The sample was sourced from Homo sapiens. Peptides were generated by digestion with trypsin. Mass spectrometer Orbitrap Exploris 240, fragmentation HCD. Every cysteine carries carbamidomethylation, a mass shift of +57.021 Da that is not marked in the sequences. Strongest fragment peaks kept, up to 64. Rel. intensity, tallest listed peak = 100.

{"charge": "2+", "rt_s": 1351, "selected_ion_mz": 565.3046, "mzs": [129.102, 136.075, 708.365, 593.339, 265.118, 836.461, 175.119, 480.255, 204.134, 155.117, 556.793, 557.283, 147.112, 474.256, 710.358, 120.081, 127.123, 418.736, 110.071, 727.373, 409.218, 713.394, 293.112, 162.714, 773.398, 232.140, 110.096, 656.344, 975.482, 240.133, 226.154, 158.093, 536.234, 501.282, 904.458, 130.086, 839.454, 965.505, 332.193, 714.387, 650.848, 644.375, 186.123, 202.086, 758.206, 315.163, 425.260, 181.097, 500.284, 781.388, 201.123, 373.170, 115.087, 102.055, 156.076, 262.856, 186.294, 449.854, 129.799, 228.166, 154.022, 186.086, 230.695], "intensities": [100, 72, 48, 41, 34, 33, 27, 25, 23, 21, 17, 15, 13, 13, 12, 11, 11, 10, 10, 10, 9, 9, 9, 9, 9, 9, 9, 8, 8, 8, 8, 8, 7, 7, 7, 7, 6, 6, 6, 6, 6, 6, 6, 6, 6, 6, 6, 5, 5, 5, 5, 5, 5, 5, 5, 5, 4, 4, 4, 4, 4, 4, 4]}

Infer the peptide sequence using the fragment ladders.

The 2+ precursor ion, m/z 565.3046, has neutral mass 1128.595 Da.

y-ion ladder, read starting at the C-terminus, from H2O plus a proton (19.018):
y1 147.112: +128.094 = K
y2 204.134: +57.022 = G
y3 332.193: +128.059 = Q
y 644.375: +312.182 = a gap (residues unknown)
y 904.458: +260.083 = a mass that would fit E + M
y 975.482: +71.024 = A
Last y ion to MH+: 154.12 = K with the terminal +26.02

For the b series, read from the N-terminus and start from a proton (1.007):
b1 155.117: +154.110 = K with the terminal +26.02
b2 226.154: +71.037 = A
b 557.283: +331.129 = a gap (residues unknown)
b 656.344: +99.061 = V
b 727.373: +71.029 = A

b 557.283 plus y 644.375 differs from the neutral mass plus two protons by 71.05 = A
b 727.373 plus y 332.193 differs from the neutral mass plus two protons by 71.04 = A

That gives [Delta:H(2)C(2)]-KA[260.083 Da]AVAAQGK; these steps do not settle the rest.

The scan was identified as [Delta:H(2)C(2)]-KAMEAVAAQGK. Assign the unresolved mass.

- ME: calculated 260.083, observed 260.083
Whole peptide: calculated 1128.596 Da, measured 1128.595.

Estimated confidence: probable, 90%
Peak identities:
- 129.102: y1-H2O
- 204.134: y2
- 155.117: b1
- 556.793: precursor-NH3(2+)
- 557.283: b5
- 147.112: y1
- 710.358: b7-NH3
- 127.123: a1
- 727.373: b7
- 656.344: b6
- 975.482: y10
- 226.154: b2
- 904.458: y9
- 130.086: y1-NH3
- 332.193: y3
- 644.375: y7
- 186.123: y2-H2O
- 315.163: y3-NH3
- 781.388: b8-NH3
- 102.055: Imm-E